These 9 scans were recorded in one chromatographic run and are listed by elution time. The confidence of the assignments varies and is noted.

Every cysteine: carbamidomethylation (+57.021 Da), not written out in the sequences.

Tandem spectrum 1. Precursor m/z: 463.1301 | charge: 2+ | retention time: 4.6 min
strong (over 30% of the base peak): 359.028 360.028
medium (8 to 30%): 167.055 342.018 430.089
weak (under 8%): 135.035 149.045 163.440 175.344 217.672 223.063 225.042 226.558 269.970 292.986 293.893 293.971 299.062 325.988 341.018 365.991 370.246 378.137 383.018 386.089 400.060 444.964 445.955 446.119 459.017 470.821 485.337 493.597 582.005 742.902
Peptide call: unknown
Measured neutral mass: 924.246 Da

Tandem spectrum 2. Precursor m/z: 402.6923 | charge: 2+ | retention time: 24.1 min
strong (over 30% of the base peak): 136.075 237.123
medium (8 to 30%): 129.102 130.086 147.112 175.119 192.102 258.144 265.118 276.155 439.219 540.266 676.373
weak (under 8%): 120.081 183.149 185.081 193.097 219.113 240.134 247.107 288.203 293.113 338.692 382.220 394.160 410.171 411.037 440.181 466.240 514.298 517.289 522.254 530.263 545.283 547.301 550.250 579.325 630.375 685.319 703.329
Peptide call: none found
Measured neutral mass: 803.370 Da

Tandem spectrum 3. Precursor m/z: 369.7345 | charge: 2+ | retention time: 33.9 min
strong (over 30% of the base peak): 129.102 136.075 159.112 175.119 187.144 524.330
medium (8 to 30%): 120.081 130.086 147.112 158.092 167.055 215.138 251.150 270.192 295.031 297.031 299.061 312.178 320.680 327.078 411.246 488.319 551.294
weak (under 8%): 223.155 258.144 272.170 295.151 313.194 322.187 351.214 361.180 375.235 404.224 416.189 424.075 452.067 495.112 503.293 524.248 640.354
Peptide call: unidentified
Measured neutral mass: 737.454 Da

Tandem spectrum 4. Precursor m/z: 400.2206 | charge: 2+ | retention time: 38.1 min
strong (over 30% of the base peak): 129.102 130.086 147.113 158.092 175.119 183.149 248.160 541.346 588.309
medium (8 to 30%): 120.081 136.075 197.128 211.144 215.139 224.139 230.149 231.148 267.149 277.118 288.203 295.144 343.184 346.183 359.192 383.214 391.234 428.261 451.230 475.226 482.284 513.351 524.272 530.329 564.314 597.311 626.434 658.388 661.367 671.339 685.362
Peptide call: no reliable match
Measured neutral mass: 798.427 Da

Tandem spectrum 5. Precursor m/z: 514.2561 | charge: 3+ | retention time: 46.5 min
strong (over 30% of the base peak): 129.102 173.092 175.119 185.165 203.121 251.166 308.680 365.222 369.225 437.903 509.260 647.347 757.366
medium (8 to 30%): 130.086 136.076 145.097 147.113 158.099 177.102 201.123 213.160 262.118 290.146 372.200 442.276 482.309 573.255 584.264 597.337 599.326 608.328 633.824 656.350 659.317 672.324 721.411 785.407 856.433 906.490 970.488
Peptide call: not identified
Measured neutral mass: 1539.746 Da
Some peaks fit a peptide that may have been co-isolated: TAVCDIPPR (2+, m/z 514.76): b2 173.09, y1 175.12, y3 369.23, y4 482.31, y5 597.34, y6 757.37, y7 856.43

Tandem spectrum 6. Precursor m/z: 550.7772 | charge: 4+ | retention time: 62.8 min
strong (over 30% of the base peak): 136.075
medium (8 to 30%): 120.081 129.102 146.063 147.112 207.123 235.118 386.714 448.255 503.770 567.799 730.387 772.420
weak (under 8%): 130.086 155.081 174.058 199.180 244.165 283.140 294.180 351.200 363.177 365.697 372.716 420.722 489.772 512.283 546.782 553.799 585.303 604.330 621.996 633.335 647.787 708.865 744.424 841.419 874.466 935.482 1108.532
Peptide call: no peptide assigned
Measured neutral mass: 2199.080 Da

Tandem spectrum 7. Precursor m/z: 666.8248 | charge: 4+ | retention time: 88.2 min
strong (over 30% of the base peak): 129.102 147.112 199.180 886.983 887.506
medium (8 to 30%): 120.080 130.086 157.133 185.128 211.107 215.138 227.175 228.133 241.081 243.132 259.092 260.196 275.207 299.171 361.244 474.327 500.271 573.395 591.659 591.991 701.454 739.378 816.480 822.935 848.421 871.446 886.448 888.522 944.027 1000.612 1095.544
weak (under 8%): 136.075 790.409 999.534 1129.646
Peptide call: no reliable match
Measured neutral mass: 2663.270 Da
Some peaks fit a peptide that may have been co-isolated: LLKEEKEELADQVLTLK (3+, m/z 667.05): y1 147.11, b2 227.18, y2 260.20, y3 361.24, y4 474.33, y5 573.40, y6 701.45, y7 816.48, b8 999.53, y10 1129.65

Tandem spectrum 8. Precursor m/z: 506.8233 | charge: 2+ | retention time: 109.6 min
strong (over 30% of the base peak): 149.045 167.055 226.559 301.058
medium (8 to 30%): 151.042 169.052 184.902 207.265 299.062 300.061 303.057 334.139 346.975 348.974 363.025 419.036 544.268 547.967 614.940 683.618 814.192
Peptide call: no confident match
Measured neutral mass: 1011.632 Da

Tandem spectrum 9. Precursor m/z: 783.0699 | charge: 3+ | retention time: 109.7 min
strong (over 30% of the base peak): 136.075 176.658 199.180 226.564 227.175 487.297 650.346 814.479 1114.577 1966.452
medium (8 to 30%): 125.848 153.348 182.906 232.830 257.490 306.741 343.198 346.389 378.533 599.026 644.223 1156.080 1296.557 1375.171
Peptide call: no peptide assigned
Measured neutral mass: 2346.188 Da

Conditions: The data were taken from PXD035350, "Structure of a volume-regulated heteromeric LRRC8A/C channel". The study's record names Homo sapiens and Mus musculus. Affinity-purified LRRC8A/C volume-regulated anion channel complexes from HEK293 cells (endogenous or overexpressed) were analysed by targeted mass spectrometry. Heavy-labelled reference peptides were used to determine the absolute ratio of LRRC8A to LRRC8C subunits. Digestion enzyme: trypsin. Note that the instrument was Orbitrap Exploris 480.